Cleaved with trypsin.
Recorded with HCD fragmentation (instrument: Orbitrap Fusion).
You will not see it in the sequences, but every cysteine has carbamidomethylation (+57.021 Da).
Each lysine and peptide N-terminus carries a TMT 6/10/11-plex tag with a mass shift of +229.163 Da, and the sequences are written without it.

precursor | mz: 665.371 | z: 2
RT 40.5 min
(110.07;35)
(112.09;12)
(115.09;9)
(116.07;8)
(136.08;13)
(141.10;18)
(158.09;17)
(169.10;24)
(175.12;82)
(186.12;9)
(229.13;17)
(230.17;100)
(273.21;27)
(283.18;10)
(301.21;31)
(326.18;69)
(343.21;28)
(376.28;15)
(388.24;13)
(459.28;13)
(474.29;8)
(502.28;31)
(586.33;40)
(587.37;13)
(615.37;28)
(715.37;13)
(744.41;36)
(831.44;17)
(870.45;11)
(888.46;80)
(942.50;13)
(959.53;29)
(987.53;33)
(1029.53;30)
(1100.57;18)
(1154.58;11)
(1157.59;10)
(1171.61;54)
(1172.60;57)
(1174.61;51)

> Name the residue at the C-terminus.
R, arginine.

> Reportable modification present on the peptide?
None to report.

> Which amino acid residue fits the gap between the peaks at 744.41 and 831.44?
The residue matching the gap of 87.03 is serine (S), residue mass 87.03.

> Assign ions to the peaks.
mz,ion
112.09,imm R-17
141.10,int. PA-28
158.09,y1-17
169.10,int. PA
175.12,y1
229.13,y2-17
230.17,cleaved tag
273.21,a1
301.21,b1
326.18,y3-17
343.21,y3
388.24,b2
474.29,a3
502.28,b3
586.33,y6
587.37,a4
615.37,b4
715.37,y7
744.41,b5
831.44,b6
870.45,b7-18
888.46,b7
942.50,y9
959.53,a8
987.53,b8
1029.53,y10

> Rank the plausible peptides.
1. ASNLESGVPAR 99%

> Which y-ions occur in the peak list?
y1, y3, y6, y7, y9 and y10.